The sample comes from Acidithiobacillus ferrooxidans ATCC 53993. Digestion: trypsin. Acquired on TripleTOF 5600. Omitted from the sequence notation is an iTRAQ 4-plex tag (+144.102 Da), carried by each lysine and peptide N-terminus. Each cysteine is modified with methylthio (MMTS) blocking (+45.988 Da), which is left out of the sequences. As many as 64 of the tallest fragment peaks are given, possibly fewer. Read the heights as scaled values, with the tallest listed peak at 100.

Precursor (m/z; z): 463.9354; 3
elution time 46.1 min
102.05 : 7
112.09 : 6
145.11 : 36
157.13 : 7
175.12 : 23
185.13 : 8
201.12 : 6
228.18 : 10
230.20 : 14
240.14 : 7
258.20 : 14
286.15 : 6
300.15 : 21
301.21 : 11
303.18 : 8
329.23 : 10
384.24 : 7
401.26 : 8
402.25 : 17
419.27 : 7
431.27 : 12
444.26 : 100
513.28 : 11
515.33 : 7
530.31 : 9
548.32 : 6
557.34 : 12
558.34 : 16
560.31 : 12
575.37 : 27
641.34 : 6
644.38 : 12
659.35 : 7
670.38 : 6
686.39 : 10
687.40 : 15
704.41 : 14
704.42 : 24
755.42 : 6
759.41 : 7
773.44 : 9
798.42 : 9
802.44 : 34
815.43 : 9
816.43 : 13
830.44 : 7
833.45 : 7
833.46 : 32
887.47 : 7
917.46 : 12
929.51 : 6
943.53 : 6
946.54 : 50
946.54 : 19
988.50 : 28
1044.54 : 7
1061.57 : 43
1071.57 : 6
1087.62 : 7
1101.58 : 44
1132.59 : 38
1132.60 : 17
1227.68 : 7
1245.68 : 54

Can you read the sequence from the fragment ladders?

The uncharged mass of the precursor at m/z 463.9354 (3+) is 1388.784 Da.

y series, read from the C-terminus, starting from water plus a proton (19.018):
y1 175.12: +156.10 = R
y2 303.18: +128.06 = Q
y3 575.37: +272.19 = K(+144.10)
y4 704.42: +129.05 = E
y5 833.46: +129.04 = E
y6 946.54: +113.08 = L/I
y7 1061.57: +115.03 = D
y8 1132.60: +71.03 = A
From the last y ion up to MH+: 257.19 = L/I with the terminal +144.10

Series: b; read from: N-terminus; start: a proton (1.007):
b1 258.20: +257.19 = L/I with the terminal +144.10
b2 329.23: +71.03 = A
b3 444.26: +115.03 = D
b4 557.34: +113.08 = L/I
b5 686.39: +129.05 = E
b6 815.43: +129.04 = E
b7 1087.62: +272.19 = K(+144.10)
What is left from the last b ion to MH+ less water: 284.16 = a gap that may be Q + R (this step gives no order)

The peptide matched here is LADLEEKQR; its mass is calculated as 1388.787 Da. Note that the steps do not separate L from I.

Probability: 99%
Peak annotations: Imm-E = 102.05, Imm-R-NH3 = 112.09, cleaved tag = 145.11, y1 = 175.12, a1 = 230.20, b1 = 258.20, y2-NH3 = 286.15, ADL internal = 300.15, y2 = 303.18, b2 = 329.23, EK-H2O internal = 384.24, KQ internal = 401.26, EK internal = 402.25, b3 = 444.26, b4 = 557.34, y3-NH3 = 558.34, y3 = 575.37, EEKQ internal = 659.35, b5 = 686.39, y4-NH3 = 687.40, y4 = 704.42, b6 = 815.43, y5-NH3 = 816.43, y5 = 833.46, y6-NH3 = 929.51, y6 = 946.54, y7-NH3 = 1044.54, y7 = 1061.57, b7 = 1087.62, y8 = 1132.60